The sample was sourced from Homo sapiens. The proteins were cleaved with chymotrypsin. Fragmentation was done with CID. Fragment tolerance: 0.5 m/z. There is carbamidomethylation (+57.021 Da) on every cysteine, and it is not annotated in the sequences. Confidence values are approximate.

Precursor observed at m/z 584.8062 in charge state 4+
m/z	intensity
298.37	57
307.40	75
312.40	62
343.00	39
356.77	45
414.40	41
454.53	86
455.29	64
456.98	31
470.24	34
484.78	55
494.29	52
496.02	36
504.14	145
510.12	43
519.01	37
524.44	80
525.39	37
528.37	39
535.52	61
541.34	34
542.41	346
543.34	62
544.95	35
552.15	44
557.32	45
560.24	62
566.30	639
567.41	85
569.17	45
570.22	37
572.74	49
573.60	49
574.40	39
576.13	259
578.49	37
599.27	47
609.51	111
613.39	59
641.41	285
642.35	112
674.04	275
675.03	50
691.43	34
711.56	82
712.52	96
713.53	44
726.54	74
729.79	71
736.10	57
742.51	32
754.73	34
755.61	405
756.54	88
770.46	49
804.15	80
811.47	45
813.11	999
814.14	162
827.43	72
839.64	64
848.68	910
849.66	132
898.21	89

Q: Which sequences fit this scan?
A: VRQASVADYEETVKKAREAW (confidence 99%)

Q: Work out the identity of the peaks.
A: 504.14 [y12+++], 542.41 [b5], 566.30 [y14+++], 609.51 [y10++], 641.41 [b6], 642.35 [b6 iso1], 674.04 [y11++], 711.56 [b19+++], 712.52 [b7], 713.53 [b7 iso1], 755.61 [y12++], 804.15 [y13-H2O++], 813.11 [y13++], 827.43 [b8], 848.68 [y14++], 898.21 [y15++]

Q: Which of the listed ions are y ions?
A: y10, y11, y12, y13, y14 and y15.

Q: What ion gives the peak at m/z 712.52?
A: The ion at m/z 712.52 is b7, corresponding to the first 7 residues (VRQASVA), charge 1+.

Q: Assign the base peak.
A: Ion y13++ is the peak at m/z 813.11: the last 13 residues (DYEETVKKAREAW), charge 2+.

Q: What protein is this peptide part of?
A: Alpha-aminoadipic semialdehyde dehydrogenase (ALDH7A1, P49419), residues 80 to 99.